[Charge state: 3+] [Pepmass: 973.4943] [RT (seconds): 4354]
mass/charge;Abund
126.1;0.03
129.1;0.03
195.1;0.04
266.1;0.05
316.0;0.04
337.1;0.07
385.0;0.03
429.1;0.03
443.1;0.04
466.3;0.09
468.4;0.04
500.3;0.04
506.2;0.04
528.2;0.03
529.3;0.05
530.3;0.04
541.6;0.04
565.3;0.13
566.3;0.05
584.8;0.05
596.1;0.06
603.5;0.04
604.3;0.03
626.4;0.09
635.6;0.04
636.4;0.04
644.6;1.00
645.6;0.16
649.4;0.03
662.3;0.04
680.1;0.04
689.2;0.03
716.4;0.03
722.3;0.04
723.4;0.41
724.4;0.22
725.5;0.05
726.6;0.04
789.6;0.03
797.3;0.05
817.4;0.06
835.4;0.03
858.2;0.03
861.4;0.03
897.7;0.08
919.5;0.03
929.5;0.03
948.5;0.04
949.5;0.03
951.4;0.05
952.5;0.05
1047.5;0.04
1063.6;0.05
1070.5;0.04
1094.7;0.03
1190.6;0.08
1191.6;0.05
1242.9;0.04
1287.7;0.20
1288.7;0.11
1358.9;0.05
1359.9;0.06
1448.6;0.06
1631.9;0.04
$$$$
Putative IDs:
1. LSDVLSGYIDPDDGIAPPAAEVPPPVDAK	0.90
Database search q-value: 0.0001 | Order not fixed by the main ion series: L1-S2, D3-L5, S6-Y8, P11-A16, P18-A20, E21-V22, P25-K29
Fragment assignments: 129.1 -> y1-H2O | 500.3 -> a5 | 528.2 -> b5 | 529.3 -> y5 | 626.4 -> y6 | 644.6 -> y13++ | 723.4 -> y7 | 817.4 -> b8-H2O | 835.4 -> b8 | 919.5 -> y19-H2O++ | 948.5 -> b9 | 951.4 -> y9 | 1063.6 -> b10 | 1190.6 -> y12 | 1191.6 -> y12 iso1 | 1287.7 -> y13 | 1288.7 -> y13 iso1 | 1359.9 -> y27++ | 1631.9 -> b16

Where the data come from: Protein cleavage by trypsin. Precursors were fragmented using HCD; instrument: Orbitrap Fusion. MS2 resolution: low (0.5 m/z tolerance).